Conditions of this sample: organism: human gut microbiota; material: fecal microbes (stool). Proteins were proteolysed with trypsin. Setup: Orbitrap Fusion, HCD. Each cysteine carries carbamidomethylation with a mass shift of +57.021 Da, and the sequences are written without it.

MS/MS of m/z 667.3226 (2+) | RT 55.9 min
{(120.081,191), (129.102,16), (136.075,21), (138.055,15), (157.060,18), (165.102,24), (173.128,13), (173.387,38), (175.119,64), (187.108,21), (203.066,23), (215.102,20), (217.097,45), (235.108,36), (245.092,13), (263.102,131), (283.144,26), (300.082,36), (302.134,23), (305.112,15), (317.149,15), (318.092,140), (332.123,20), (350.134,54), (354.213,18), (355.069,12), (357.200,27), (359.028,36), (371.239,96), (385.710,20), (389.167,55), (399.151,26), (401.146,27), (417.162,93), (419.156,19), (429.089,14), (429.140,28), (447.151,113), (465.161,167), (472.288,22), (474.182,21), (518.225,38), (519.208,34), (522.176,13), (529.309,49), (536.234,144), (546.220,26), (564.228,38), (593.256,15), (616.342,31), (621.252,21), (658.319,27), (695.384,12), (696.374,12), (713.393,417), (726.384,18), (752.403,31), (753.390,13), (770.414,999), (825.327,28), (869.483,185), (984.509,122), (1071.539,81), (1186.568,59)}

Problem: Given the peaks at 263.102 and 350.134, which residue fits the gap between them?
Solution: Gap: 87.032 | Match: serine (S) | Residue mass: 87.032

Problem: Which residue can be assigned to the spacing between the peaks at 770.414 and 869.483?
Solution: The spacing comes out at 99.069. That corresponds to valine (V), residue mass 99.068.

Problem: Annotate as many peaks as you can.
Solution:
- 175.119: y1
- 371.239: y3
- 472.288: y4
- 529.309: y5
- 616.342: y6
- 713.393: y7
- 357.200: y7^2+
- 770.414: y8
- 385.710: y8^2+
- 869.483: y9
- 984.509: y10
- 1071.539: y11
- 1186.568: y12
- 263.102: b2
- 350.134: b3
- 465.161: b4
- 564.228: b5
- 621.252: b6
- 354.213: y3-NH3
- 695.384: y7-H2O
- 752.403: y8-H2O
- 753.390: y8-NH3
- 245.092: b2-H2O
- 332.123: b3-H2O
- 447.151: b4-H2O
- 546.220: b5-H2O
- 235.108: a2
- 536.234: a5
- 593.256: a6
- 658.319: precursor-H2O^2+
- 187.108: DV-CO internal
- 203.066: N[Deamidated]S internal
- 215.102: DV internal
- 300.082: N[Deamidated]SD-H2O internal
- 302.134: SDV internal
- 318.092: N[Deamidated]SD internal
- 417.162: N[Deamidated]SDV internal
- 120.081: F immonium

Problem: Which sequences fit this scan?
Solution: FN[Deamidated]SDVGPSGTPVR
Estimated probability: 0.99

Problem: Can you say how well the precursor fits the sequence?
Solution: Calculated m/z 667.3228 implies an error of -0.3 ppm.

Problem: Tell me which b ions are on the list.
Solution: b2, b3, b4, b5 and b6.

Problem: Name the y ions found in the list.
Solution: y1, y3, y4, y5, y6, y7, y8, y9, y10, y11 and y12.

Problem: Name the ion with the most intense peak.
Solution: The annotation at m/z 770.414 is y8, which stands for the last 8 residues (GPSGTPVR), charge 1+.